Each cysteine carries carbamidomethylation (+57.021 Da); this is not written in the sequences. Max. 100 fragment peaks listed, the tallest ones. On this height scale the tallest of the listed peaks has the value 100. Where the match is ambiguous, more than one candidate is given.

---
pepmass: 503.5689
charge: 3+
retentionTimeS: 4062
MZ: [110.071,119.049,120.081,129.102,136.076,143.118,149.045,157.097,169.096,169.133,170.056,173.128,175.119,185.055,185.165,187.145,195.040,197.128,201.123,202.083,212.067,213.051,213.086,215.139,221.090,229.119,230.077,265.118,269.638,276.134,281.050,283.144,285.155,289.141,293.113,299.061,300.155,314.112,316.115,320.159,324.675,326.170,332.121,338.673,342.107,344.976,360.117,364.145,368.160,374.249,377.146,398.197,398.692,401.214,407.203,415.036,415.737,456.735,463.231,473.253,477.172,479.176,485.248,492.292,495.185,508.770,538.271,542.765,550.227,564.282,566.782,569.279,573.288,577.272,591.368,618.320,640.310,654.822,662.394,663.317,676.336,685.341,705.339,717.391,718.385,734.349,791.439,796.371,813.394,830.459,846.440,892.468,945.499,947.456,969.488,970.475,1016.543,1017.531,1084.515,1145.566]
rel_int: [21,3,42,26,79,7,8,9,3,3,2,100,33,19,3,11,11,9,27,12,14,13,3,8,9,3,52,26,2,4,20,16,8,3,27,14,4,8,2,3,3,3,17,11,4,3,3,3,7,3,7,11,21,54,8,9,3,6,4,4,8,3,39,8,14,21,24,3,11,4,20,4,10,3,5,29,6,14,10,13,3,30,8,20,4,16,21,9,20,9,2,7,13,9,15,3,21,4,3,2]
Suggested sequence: DNFYGVQFHPER
Confidence: secure, 99%
Alternatives: nothing close
Chemical formula: C69H93N19O20
Monoisotopic mass: 1507.6844 Da
Mass error: +0.3 ppm
Intensity explained: 46%
Bonds covered: 9 of 11
Species: Escherichia coli
Neutral mass: 1507.685 Da
Ions assigned:
m/z 110.07: imm(H)
m/z 120.08: imm(F)
m/z 129.10: internal GV-CO
m/z 136.08: imm(Y)
m/z 157.10: internal GV
m/z 175.12: y1
m/z 202.08: a2
m/z 212.07: b2-H2O
m/z 213.05: b2-NH3
m/z 221.09: internal YG
m/z 230.08: b2
m/z 269.64: y4²⁺
m/z 276.13: internal QF
m/z 285.16: internal GVQ
m/z 320.16: internal YGV
m/z 360.12: b3-NH3
m/z 368.16: internal FYG
m/z 377.15: b3
m/z 398.20: y6-H2O²⁺
m/z 398.69: y6-NH3²⁺
m/z 401.21: y3
m/z 407.20: y6²⁺
m/z 456.74: y7²⁺
m/z 485.25: y8²⁺
m/z 538.27: y4
m/z 566.78: y9²⁺
m/z 640.31: y10²⁺
m/z 685.34: y5
m/z 796.37: y6-NH3
m/z 813.39: y6
m/z 969.49: y8
Probable co-eluting peptide: SLYEADLVDEAKR, 3+, precursor 503.59. Ions: b2 201.12, y3 374.25, y5 618.32, y6 717.39, y8 945.50

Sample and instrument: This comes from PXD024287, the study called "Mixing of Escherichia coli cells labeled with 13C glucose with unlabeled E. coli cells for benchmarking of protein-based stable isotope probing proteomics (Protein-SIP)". The material is from Escherichia coli. Sample details: strain: K-12; material: cell pellet; medium: M9 minimal medium with glucose. The proteins had been digested by trypsin. Spectra were recorded on Q Exactive Plus using HCD fragmentation.